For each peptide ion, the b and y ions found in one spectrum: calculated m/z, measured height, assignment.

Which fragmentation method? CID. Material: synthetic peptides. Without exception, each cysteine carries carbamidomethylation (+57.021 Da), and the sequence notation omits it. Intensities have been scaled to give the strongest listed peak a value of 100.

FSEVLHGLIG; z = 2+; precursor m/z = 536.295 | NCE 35
189.123	12	y2
235.108	4	b2
359.229	1	y4
364.150	2	b3
419.245	2	y8(2+)
442.237	21	b8(2+)
463.219	5	b4
496.288	6	y5
498.779	100	b9(2+)
576.303	2	b5
609.372	7	y6
708.440	7	y7
713.362	6	b6
837.483	14	y8
883.467	74	b8
924.515	4	y9

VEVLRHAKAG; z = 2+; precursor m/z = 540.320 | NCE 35
229.118	13	b2
275.171	6	y3
328.187	3	b3
346.208	6	y4
367.719	3	b6(2+)
376.730	1	y7(2+)
403.238	6	b7(2+)
426.264	32	y8(2+)
467.285	100	b8(2+)
483.267	10	y5
490.785	15	y9(2+)
502.804	79	b9(2+)
597.372	10	b5
639.369	10	y6
734.431	14	b6
752.453	13	y7
805.468	24	b7
851.521	13	y8

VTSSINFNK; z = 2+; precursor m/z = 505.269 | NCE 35
147.113	1	y1
201.123	23	b2
261.156	4	y2
375.187	3	b4
405.211	5	y7(2+)
408.224	8	y3
455.735	6	y8(2+)
488.271	9	b5
522.267	15	y4
602.314	4	b6
635.351	8	y5
722.383	10	y6
749.383	10	b7
809.415	100	y7
863.426	10	b8
910.463	9	y8

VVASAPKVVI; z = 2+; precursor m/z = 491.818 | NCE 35
199.144	26	b2
231.170	5	y2
270.181	9	b3
327.203	54	b7(2+)
330.239	2	y3
357.213	6	b4
376.737	5	b8(2+)
392.750	5	y8(2+)
426.271	46	b9(2+)
428.250	28	b5
442.284	4	y9(2+)
458.334	2	y4
525.303	1	b6
555.386	48	y5
626.424	10	y6
653.398	4	b7
713.456	21	y7
752.466	19	b8
784.493	100	y8
851.535	74	b9

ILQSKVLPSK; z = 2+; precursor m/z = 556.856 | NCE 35
227.175	25	b2
234.145	9	y2
331.198	96	y3
355.234	20	b3
440.287	3	b8(2+)
442.266	12	b4
444.282	100	y4
483.803	4	b9(2+)
500.314	89	y9(2+)
543.350	45	y5
570.361	20	b5
669.429	29	b6
671.445	17	y6
758.477	76	y7
782.513	95	b7
879.566	7	b8
886.536	93	y8
966.598	18	b9
999.620	4	y9

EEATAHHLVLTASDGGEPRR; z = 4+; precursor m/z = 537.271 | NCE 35
175.119	1	y1
214.640	8	y3(2+)
259.092	1	b2
336.183	58	y6(2+)
349.172	2	y10(3+)
386.867	4	y11(3+)
388.670	2	b7(2+)
393.696	4	y7(2+)
419.890	1	y12(3+)
428.273	4	y3
431.177	2	b4
437.212	21	y8(2+)
445.212	9	b8(2+)
457.584	7	y13(3+)
472.731	34	y9(2+)
492.576	2	b14(3+)
494.746	8	b9(2+)
502.214	3	b5
503.271	9	y14(3+)
523.255	45	y10(2+)
530.590	10	b16(3+)
548.957	17	y15(3+)
551.288	1	b10(2+)
572.636	25	y16(3+)
573.604	2	b17(3+)
579.797	100	y11(2+)
601.812	2	b11(2+)
606.319	13	y17(3+)
614.337	2	y5
629.331	23	y12(2+)
629.998	50	y18(3+)
637.330	1	b12(2+)
639.273	2	b6
657.989	2	b19(3+)
671.358	4	y6
673.012	4	y19(3+)
685.873	6	y13(2+)
738.360	6	b14(2+)
754.402	7	y14(2+)
786.385	1	y7
859.903	1	b17(2+)
889.416	4	b8

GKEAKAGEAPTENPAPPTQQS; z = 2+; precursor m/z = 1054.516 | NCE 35
386.203	3	b4
514.298	2	b5
585.336	4	b6
657.320	100	y6
728.357	2	y7
771.400	12	b8
825.410	12	y8
842.437	19	b9
873.936	2	b18(2+)
897.437	1	y18(2+)
937.966	3	b19(2+)
939.489	11	b10
961.958	4	y19(2+)
1001.995	18	b20(2+)
1169.580	14	b12
1266.596	23	y12
1283.623	16	b13
1337.633	12	y13
1380.675	2	b14
1451.713	76	b15
1523.697	3	y15
1548.765	2	b16
1594.734	3	y16
1746.866	1	b18